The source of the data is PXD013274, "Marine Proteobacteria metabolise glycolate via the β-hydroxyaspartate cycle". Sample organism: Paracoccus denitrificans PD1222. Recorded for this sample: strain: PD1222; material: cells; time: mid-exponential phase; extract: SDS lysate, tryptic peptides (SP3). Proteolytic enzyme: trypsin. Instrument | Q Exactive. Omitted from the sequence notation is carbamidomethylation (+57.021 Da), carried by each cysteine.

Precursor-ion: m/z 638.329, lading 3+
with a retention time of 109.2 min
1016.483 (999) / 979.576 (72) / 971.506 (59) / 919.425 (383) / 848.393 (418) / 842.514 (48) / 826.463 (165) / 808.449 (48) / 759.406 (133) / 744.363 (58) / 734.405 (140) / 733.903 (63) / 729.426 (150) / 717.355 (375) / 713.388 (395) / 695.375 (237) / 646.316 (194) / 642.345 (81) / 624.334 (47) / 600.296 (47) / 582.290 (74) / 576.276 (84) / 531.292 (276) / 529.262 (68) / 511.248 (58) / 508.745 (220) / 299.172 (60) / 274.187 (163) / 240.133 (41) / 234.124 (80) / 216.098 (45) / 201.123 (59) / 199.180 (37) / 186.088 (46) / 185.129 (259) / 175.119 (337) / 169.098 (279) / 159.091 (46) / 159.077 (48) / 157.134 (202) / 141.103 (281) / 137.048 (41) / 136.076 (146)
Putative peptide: TGGAELLALAPAMADNLER
ID confidence: near certain, 99%
PTMs: none
Molecular formula: C81H137N23O28S
Calculated mass: 1911.9724 Da
Bonds covered: 13 of 18
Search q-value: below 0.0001
From protein: Tyrosine recombinase XerC (xerC, A1B4Z4)
Residues: 2-20
Protein's organism: Paracoccus denitrificans
Observed mass: 1911.965 Da
Peak identities:
141.103,int(AP-CO)
157.134,int(LA-CO)
159.077,b2
169.098,int(AP)
175.119,y1
185.129,int(LA)
186.088,int(GGA)
216.098,b3
240.133,int(APA)
508.745,y9 2+
511.248,b6-H2O
529.262,b6
531.292,y4
624.334,b7-H2O
642.345,b7
646.316,y5
695.375,b8-H2O
713.388,b8
717.355,y6
808.449,b9-H2O
826.463,b9
848.393,y7
919.425,y8
1016.483,y9